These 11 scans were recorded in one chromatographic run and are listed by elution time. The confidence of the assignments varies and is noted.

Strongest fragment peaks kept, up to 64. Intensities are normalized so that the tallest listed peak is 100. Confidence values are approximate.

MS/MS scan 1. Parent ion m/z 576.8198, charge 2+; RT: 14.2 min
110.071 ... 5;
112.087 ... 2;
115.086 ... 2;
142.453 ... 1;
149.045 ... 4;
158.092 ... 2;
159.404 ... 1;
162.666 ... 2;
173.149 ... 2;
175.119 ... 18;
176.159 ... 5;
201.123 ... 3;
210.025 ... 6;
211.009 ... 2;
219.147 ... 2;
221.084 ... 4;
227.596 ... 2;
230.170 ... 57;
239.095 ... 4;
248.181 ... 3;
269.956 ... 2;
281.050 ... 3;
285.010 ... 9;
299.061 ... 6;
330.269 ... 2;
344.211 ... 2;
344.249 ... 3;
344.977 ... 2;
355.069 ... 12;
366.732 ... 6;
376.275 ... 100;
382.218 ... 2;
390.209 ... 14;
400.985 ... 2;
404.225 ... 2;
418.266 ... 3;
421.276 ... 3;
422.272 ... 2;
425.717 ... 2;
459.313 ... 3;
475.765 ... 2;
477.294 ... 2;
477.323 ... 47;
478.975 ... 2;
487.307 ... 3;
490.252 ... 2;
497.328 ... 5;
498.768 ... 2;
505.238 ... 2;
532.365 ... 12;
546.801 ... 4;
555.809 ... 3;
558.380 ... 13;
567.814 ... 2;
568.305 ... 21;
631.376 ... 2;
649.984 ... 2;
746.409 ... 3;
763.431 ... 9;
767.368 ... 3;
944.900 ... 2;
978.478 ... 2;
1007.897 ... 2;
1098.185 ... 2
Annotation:
175.12	y1 +R
390.21	y3 +SQ
505.24	y4 +D
767.37	y6 +YV
763.43	b4
382.22	b4^2+
158.09	y1-17
631.38	b3-17
746.41	b4-17
567.81	parent-18^2+
568.31	parent-17^2+
112.09	R-17 immonium
230.17	intact tag
Rank 1: [+229.1629]-RYVDSQR (0.85)

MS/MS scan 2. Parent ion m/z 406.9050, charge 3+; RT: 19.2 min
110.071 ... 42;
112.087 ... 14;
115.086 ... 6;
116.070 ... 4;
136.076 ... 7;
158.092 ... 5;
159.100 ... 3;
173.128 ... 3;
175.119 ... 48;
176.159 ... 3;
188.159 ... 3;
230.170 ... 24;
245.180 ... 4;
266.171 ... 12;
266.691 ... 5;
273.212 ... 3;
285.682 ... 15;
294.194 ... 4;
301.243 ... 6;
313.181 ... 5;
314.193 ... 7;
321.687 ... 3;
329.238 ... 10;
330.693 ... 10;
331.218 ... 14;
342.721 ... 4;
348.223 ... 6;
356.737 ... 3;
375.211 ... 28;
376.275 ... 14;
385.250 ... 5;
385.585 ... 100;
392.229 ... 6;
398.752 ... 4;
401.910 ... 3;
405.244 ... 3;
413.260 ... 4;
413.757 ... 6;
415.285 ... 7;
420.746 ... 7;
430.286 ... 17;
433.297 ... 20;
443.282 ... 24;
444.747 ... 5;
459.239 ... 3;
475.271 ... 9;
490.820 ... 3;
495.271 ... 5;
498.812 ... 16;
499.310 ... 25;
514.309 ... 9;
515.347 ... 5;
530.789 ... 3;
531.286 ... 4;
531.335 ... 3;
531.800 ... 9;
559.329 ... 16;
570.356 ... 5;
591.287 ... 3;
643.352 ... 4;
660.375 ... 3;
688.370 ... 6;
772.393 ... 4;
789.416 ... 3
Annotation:
175.12	y1 +R
531.34	y4 +TVR
266.17	y4^2+
660.38	y5 +E
330.69	y5^2+
444.75	y7^2+ +VE
331.22	b1 +[+229.1629]-T
430.29	b2 +V
559.33	b3 +E
688.37	b4 +E
789.42	b5 +T
158.09	y1-17
314.19	y2-17
413.26	y3-17
514.31	y4-17
643.35	y5-17
321.69	y5-18^2+
772.39	y6-17
112.09	R-17 immonium
230.17	intact tag
Rank 1: [+229.1629]-TVEETVRR (0.99)

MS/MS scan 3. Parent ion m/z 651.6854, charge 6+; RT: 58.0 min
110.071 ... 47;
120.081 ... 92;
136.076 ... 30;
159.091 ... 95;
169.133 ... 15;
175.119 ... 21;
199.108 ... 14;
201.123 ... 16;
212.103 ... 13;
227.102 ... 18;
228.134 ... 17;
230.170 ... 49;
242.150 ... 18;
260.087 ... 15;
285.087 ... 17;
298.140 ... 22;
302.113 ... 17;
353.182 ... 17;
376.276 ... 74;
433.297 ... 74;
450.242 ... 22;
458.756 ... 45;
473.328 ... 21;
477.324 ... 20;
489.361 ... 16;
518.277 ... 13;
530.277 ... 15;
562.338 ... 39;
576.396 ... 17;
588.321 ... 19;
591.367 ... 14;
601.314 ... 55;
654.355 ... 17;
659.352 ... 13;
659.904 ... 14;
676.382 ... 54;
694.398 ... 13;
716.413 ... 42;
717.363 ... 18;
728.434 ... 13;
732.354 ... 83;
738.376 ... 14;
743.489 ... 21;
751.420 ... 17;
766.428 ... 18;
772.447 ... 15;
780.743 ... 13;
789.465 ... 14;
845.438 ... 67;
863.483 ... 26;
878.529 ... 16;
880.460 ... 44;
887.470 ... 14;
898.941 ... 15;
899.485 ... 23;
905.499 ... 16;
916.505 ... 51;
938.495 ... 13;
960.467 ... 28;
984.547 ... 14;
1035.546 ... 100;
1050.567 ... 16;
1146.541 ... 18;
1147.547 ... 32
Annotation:
175.12	y1 +R
659.90	y10^2+
728.43	y11^2+ +H
984.55	y16^2+
716.41	b5
863.48	b6 +F
110.07	H immonium
120.08	F immonium
136.08	Y immonium
230.17	intact tag
Rank 1: [+229.1629]-VTGTQFPEAPLPVPC[+57.0215]NPNDVSHGYVTVK[+229.1629]PGIR (0.60)
Probably co-isolated: [+229.1629]-ISYTGELGWELYHR (3+, m/z 651.67): y4 588.32, b4 694.40, y5 717.36, b5 751.42, b6 880.46, y7 960.47, b8 1050.57

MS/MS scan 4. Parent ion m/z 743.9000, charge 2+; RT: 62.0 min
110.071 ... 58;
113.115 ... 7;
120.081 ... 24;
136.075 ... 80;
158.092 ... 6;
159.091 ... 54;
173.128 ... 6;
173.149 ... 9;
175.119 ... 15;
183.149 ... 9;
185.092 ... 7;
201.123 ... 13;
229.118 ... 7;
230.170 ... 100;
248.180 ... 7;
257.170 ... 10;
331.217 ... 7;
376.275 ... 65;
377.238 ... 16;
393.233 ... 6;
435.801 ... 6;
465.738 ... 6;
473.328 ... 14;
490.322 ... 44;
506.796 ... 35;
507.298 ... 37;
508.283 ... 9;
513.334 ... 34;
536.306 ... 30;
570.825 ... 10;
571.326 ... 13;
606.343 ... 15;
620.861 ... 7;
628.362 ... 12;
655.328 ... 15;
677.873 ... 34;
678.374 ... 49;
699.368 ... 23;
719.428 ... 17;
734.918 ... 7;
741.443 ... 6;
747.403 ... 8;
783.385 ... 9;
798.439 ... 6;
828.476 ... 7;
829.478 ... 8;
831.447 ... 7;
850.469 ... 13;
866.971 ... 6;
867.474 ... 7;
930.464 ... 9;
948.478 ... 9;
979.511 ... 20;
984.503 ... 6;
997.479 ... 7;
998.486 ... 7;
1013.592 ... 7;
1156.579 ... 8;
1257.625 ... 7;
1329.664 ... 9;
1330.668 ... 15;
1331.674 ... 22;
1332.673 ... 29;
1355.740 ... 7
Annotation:
175.12	y1 +R
508.28	y4 +LYG
1156.58	y9
331.22	b1 +[+229.1629]-T
606.34	b3 +FQ
719.43	b4 +L
850.47	b5 +M
979.51	b6 +E
158.09	y1-17
120.08	F immonium
136.08	Y immonium
230.17	intact tag
Rank 1: [+229.1629]-TFQLMELYGR (0.99)

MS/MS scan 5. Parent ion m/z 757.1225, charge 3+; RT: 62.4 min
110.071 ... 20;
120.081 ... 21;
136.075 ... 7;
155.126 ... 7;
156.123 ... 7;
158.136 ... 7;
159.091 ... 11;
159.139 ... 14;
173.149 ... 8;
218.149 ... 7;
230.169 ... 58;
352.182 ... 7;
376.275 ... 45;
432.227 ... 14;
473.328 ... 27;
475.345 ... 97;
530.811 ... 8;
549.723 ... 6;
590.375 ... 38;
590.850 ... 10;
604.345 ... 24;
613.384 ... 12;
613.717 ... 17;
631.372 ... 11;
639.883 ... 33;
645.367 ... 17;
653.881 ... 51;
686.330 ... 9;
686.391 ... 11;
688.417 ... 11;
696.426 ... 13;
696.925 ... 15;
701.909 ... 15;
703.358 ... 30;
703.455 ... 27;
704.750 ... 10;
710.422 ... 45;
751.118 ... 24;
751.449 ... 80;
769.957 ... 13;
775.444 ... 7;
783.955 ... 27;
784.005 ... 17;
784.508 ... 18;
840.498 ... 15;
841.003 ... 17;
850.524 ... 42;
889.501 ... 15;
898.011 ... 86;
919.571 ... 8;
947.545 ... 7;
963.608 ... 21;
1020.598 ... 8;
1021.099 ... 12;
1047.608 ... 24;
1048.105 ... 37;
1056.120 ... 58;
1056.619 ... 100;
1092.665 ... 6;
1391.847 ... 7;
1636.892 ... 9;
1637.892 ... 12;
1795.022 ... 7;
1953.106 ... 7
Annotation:
376.28	y1 +K[+229.1629]
475.35	y2 +V
590.38	y3 +D
703.46	y4 +L
850.52	y5 +F
963.61	y6 +I
784.01	y9^2+ +K[+229.1629]FV
919.57	y11^2+ +RD
613.38	y11^3+
432.23	b2 +[+229.1629]-SD
703.36	b4 +RD
352.18	b4^2+
530.81	b5^2+ +K[+229.1629]
604.35	b6^2+ +F
653.88	b7^2+ +V
710.42	b8^2+ +I
783.96	b9^2+ +F
840.50	b10^2+ +L
1795.02	b11 +D
898.01	b11^2+
947.55	b12^2+ +V
686.33	b4-17
645.37	b7-17^2+
701.91	b8-17^2+
775.44	b9-17^2+
889.50	b11-17^2+
751.12	parent-18^3+
751.45	parent-17^3+
120.08	F immonium
230.17	intact tag
613.72	y11^3+ M+1
784.51	y9^2+ M+1
841.00	b10^2+ M+1
Rank 1: [+229.1629]-SDRDK[+229.1629]FVIFLDVK[+229.1629] (0.99)

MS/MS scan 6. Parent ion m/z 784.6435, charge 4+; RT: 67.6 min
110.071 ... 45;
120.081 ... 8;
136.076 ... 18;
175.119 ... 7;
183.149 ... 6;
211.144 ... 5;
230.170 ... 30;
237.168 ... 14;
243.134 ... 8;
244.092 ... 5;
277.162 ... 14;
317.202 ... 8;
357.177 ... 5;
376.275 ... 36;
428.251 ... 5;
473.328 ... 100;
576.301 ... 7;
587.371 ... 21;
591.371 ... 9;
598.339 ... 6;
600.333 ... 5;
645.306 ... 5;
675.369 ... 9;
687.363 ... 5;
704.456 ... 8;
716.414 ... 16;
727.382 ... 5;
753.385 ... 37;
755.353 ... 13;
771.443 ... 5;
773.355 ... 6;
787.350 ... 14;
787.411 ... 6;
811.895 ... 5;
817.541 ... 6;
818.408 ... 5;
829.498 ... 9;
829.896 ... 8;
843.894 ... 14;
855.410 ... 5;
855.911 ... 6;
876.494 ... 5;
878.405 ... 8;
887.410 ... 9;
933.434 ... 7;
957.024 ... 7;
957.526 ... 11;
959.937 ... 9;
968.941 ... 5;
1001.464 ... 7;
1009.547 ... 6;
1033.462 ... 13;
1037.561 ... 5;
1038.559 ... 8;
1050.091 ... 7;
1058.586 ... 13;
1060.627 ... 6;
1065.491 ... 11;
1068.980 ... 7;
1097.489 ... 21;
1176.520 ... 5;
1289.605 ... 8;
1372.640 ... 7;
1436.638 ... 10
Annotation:
376.28	y1 +K[+229.1629]
473.33	y2 +P
237.17	y2^2+
587.37	y3 +N
716.41	y4 +E
829.50	y5 +L
317.20	b1 +[+229.1629]-S
600.33	b3 +PW
687.36	b4 +S
818.41	b5 +M
933.43	b6 +D
1176.52	b8 +EN
1289.61	b9 +L
1436.64	b10 +M[+15.9949]
787.35	b11^2+ +H
843.89	b12^2+ +I
887.41	b13^2+ +S
968.94	b14^2+ +Y
1033.46	b15^2+ +E
1068.98	b16^2+ +A
1097.49	b17^2+ +G
1372.64	b10-64
878.41	b13-18^2+
959.94	b14-18^2+
243.13	LE internal
244.09	EN internal
357.18	ENL internal
110.07	H immonium
136.08	Y immonium
230.17	intact tag
Rank 1: [+229.1629]-SPWSMDENLM[+15.9949]HISYEAGILENPK[+229.1629] (0.99)

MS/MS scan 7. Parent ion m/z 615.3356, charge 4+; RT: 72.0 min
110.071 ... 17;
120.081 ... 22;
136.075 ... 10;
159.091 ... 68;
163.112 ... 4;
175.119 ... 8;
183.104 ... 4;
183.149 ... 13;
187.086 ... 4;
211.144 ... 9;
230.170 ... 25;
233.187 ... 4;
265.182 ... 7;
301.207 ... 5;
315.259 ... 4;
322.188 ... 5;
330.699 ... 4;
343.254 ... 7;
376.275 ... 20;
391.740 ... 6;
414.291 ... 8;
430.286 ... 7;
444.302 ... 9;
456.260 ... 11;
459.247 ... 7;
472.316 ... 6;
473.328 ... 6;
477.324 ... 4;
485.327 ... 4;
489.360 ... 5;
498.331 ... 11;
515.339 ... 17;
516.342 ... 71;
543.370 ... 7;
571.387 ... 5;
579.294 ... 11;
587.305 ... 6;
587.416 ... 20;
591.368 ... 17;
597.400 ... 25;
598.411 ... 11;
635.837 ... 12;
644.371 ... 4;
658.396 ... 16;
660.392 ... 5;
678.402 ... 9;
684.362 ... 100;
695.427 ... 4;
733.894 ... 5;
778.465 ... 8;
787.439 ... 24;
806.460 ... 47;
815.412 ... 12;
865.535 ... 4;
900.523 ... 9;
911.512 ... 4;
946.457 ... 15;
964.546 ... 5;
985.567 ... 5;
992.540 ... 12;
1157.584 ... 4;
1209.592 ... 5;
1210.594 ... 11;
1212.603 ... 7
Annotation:
376.28	y1 +K[+229.1629]
391.74	y4^2+ +SYR
911.51	y5 +E
456.26	y5^2+
1157.58	y7 +MD
579.29	y7^2+
635.84	y8^2+ +L
684.36	y9^2+ +P
733.89	y10^2+ +V
343.25	b1 +[+229.1629]-I
444.30	b2 +T
591.37	b3 +F
678.40	b4 +S
806.46	b5 +Q
992.54	b6 +W
660.39	b4-18
315.26	a1
778.47	a5
964.55	a6
183.15	PL-28 internal
211.14	PL internal
120.08	F immonium
136.08	Y immonium
159.09	W immonium
230.17	intact tag
Rank 1: [+229.1629]-ITFSQWVPLMDESYRK[+229.1629] (0.99)

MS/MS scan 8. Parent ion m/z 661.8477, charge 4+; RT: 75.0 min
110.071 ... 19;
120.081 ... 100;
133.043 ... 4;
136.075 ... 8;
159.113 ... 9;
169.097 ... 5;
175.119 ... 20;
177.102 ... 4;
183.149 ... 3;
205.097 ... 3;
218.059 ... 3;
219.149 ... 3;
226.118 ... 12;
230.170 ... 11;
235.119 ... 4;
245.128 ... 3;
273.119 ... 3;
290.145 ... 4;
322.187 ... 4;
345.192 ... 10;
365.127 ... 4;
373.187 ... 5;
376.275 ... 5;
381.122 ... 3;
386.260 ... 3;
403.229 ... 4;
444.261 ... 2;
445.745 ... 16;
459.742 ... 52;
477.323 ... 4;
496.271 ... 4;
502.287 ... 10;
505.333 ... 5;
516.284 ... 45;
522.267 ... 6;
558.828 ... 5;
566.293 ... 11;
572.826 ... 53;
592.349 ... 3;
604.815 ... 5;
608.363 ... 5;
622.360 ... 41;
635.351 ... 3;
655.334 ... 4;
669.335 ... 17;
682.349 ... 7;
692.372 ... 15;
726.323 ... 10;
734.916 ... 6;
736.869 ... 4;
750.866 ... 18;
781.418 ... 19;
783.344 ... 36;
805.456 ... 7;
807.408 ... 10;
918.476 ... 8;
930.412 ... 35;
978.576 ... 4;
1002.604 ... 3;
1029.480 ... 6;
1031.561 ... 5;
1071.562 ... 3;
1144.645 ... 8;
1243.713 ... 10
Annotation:
175.12	y1 +R
290.15	y2 +D
403.23	y3 +L
566.29	y4 +Y
726.32	y5 +C[+57.0215]
783.34	y6 +G
930.41	y7 +F
1029.48	y8 +V
750.87	y13^2+
807.41	y14^2+ +L
496.27	b2 +[+229.1629]-EH
682.35	b3 +W
781.42	b4 +V
918.48	b5 +H
459.74	b5^2+
1031.56	b6 +I
516.28	b6^2+
1144.65	b7 +L
572.83	b7^2+
1243.71	b8 +V
622.36	b8^2+
734.92	b11^2+ +PAG
273.12	y2-17
169.10	PA internal
177.10	GF-28 internal
205.10	GF internal
218.06	GC[+57.0215] internal
226.12	PAG internal
365.13	FGC[+57.0215] internal
373.19	PAGF internal
381.12	GC[+57.0215]Y internal
110.07	H immonium
120.08	F immonium
133.04	C(cam) immonium
136.08	Y immonium
230.17	intact tag
Rank 1: [+229.1629]-EHWVHILVPAGFVFGC[+57.0215]YLDR (0.99)

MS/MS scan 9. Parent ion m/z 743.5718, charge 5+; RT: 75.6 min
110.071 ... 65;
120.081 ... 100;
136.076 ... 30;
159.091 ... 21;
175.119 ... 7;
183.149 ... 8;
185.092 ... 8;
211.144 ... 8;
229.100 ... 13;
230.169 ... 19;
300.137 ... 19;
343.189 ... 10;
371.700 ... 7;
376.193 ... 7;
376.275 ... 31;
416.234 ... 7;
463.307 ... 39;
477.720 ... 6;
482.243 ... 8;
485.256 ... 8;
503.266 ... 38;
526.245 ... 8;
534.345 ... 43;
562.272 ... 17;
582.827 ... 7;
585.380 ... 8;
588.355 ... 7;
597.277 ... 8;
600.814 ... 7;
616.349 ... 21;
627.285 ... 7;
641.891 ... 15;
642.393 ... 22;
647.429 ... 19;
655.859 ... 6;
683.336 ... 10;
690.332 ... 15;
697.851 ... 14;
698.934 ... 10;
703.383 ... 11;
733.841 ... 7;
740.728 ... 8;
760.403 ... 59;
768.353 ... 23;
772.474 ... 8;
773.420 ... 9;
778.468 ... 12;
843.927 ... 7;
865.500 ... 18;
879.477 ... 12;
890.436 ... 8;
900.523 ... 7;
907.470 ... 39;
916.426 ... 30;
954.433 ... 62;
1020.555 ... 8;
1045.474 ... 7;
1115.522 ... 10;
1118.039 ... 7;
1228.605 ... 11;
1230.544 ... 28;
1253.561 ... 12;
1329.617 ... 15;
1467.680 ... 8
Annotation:
175.12	y1 +R
376.19	y3 +NS
562.27	y4 +W
690.33	y5 +Q
916.43	y7 +PE
1045.47	y8 +E
1230.54	y10 +GQ
1329.62	y11 +V
733.84	y12^2+ +H
1118.04	y19^2+
416.23	b2 +[+229.1629]-DA
503.27	b3 +S
616.35	b4 +L
703.38	b5 +S
760.40	b6 +G
907.47	b7 +F
1020.56	b8 +L
485.26	b3-18
588.36	a4
879.48	a7
183.15	LP-28 internal
185.09	PS internal
211.14	LP internal
597.28	PSFQH internal
110.07	H immonium
120.08	F immonium
159.09	W immonium
230.17	intact tag
Rank 1: [+229.1629]-DASLSGFLPSFQHFATQAIHVGQEPEQWNSR (0.99)
Probably co-isolated: [+229.1629]-YC[+57.0215]NTWPMAISMLASK[+229.1629] (3+, m/z 744.39): y1 376.28, y2 463.31, y3 534.35, y4 647.43, b4 768.35, y5 778.47, y6 865.50, b5 954.43, b8 1253.56

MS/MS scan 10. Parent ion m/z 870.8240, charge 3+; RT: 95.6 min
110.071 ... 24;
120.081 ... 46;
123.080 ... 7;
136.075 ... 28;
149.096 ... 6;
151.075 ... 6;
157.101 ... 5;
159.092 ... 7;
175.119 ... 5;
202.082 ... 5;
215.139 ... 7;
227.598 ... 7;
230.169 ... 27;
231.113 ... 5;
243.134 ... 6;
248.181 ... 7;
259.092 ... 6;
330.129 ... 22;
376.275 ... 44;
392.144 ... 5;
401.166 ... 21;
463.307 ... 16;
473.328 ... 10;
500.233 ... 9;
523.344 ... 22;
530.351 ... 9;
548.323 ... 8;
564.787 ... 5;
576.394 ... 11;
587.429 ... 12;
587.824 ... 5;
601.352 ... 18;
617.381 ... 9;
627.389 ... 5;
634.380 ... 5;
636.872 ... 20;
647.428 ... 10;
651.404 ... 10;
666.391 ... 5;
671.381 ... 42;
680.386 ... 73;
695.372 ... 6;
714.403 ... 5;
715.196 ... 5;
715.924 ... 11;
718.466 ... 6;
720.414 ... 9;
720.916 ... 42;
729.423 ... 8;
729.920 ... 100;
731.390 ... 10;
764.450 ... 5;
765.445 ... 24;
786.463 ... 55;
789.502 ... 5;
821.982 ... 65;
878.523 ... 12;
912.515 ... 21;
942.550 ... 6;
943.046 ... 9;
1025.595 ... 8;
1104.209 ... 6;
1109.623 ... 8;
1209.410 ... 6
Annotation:
376.28	y1 +K[+229.1629]
463.31	y2 +S
576.39	y3 +I
647.43	y4 +A
718.47	y5 +A
789.50	y6 +A
259.09	b2 +[+42.0106]-TD
330.13	b3 +A
401.17	b4 +A
500.23	b5 +V
120.08	F immonium
230.17	intact tag
Rank 1: [+42.0106]-TDAAVSFAK[+229.1629]DFLAGGVAAAISK[+229.1629] (0.90)

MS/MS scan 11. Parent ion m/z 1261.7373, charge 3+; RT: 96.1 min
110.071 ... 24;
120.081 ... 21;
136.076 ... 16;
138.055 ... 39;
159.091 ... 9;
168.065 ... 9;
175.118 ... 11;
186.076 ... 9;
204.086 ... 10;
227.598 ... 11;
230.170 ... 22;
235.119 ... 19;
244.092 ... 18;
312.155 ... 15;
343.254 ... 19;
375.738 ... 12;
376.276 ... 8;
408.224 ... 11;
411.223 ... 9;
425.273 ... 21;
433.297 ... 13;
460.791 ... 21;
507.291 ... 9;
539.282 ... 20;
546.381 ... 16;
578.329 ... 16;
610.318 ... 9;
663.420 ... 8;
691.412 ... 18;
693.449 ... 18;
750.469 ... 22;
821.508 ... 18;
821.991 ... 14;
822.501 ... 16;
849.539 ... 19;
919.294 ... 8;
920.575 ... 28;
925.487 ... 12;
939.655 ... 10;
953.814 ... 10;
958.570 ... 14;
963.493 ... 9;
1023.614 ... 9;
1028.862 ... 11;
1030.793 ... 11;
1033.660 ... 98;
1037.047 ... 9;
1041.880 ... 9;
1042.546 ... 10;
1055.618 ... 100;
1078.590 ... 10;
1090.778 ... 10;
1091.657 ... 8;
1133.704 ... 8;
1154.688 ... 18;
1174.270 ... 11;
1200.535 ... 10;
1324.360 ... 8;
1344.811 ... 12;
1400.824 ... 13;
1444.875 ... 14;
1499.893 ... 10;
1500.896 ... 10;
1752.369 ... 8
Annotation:
376.28	y1 +K[+229.1629]
433.30	y2 +G
546.38	y3 +I
693.45	y4 +F
821.51	y5 +Q
958.57	y6 +H
1055.62	y7 +P
1154.69	y8 +V
1400.82	y10 +FV
1499.89	y11 +V
343.25	b1 +[+229.1629]-L
750.47	b5
849.54	b6 +V
920.58	b7 +A
1033.66	b8 +I
1344.81	b11 +PDV
235.12	PH internal
244.09	GAD internal
312.16	PDV internal
408.22	PPNV internal
411.22	PDVV internal
507.29	PPNVV internal
539.28	PDVVQ internal
578.33	PPNVVA internal
610.32	PDVVQA internal
110.07	H immonium
120.08	F immonium
230.17	intact tag
1500.90	y11 M+1
Rank 1: [+229.1629]-LPPNVVAIPDVVQAATGADILVFVVPHQFIGK[+229.1629] (0.99)

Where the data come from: organism=Mus musculus. The sample: strain: C57BL/6N; sex: male and female mixed in TMT set. Digested with trypsin. The measurements used Orbitrap Exploris 240 as the mass spectrometer and HCD for fragmentation.